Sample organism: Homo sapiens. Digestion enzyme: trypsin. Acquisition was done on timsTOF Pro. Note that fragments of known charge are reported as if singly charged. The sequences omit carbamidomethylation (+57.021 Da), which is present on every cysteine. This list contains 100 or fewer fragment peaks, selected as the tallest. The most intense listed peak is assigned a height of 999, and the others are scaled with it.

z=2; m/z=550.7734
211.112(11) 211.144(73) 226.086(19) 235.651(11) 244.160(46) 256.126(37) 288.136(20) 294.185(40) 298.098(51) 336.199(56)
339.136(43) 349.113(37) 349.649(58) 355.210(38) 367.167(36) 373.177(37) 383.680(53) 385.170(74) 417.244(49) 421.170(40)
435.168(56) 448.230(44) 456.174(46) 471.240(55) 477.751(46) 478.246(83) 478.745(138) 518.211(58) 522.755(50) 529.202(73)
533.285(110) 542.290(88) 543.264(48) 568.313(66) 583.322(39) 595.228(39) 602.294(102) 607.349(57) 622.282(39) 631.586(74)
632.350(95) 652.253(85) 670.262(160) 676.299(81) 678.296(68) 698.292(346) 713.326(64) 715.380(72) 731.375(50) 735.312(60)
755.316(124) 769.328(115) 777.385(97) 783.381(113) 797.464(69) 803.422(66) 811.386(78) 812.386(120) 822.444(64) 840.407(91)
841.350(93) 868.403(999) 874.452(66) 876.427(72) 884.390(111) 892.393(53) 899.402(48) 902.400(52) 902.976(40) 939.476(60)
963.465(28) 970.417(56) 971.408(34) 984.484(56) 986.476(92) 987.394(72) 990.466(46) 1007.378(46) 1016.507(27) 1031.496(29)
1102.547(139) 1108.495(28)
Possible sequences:
#1 VVHCSDLGLT [95%]
PTMs: only the fixed ones; Calculated mass: 1099.5332 Da; Matched intensity: 29%; Cleavages seen: 5 of 9; From protein: Asporin (ASPN, Q9BXN1); Taxon: Homo sapiens; Precursor neutral mass: 1099.532 Da; Order not fixed by the main ion series: C4-D6, L9-T10
Peaks accounted for: 868.403 is b8; 698.292 is b6; 783.381 is a7; 884.390 is y8-H2O; 811.386 is b7; 349.649 is b6++; 336.199 is b3; 902.400 is y8; 963.465 is b9-H2O